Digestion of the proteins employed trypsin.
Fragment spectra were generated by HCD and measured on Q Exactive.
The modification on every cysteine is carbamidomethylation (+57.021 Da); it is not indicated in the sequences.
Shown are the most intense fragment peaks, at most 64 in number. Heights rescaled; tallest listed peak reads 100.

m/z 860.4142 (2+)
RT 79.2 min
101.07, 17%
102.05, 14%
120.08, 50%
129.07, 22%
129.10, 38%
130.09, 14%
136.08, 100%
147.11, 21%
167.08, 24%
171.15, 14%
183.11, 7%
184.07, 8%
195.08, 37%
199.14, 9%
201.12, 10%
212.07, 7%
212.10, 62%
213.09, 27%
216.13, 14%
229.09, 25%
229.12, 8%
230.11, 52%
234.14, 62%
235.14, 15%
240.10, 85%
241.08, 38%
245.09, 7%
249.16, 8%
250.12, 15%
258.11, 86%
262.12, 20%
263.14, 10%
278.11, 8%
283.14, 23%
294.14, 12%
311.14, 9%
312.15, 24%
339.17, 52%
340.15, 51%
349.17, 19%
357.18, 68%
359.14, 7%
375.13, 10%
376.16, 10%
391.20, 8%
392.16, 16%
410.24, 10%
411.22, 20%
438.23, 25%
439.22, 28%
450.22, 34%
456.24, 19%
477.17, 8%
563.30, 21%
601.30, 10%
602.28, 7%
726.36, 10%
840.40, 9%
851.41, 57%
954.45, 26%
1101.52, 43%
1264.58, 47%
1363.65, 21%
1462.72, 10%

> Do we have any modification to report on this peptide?
The answer is no.

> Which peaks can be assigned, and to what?
101.07 is a1 | 102.05 is Imm-E | 120.08 is Imm-F | 129.10 is y1-H2O | 130.09 is y1-NH3 | 136.08 is Imm-Y | 147.11 is y1 | 171.15 is int VV-CO | 199.14 is int VV | 201.12 is int EV-CO | 216.13 is y2-H2O | 229.09 is int NN | 229.12 is int EV | 230.11 is a2 | 234.14 is y2 | 235.14 is int VY-CO | 240.10 is b2-H2O | 241.08 is b2-NH3 | 250.12 is int NY-CO | 258.11 is b2 | 262.12 is int FN | 263.14 is int VY | 278.11 is int NY | 283.14 is int YF-CO | 311.14 is int YF | 339.17 is b3-H2O | 340.15 is b3-NH3 | 349.17 is y3 | 357.18 is b3 | 376.16 is int FNN | 391.20 is int NYL | 392.16 is int NNY | 438.23 is b4-H2O | 439.22 is b4-NH3 | 450.22 is y4 | 456.24 is b4 | 563.30 is y5 | 601.30 is b5-H2O | 602.28 is b5-NH3 | 726.36 is y6 | 840.40 is y7 | 851.41 is prec-H2O²⁺ | 954.45 is y8 | 1101.52 is y9 | 1264.58 is y10 | 1363.65 is y11 | 1462.72 is y12

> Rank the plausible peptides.
- QEVVYFNNYLTDSK	0.99

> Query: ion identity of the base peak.
Identity of m/z 136.08: Imm-Y - the immonium ion of tyrosine.

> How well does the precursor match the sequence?
The calculated m/z is 860.4149, so the error is -0.8 ppm.

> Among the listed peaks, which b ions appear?
b2, b3 and b4.

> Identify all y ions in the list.
y1, y2, y3, y4, y5, y6, y7, y8, y9, y10, y11 and y12.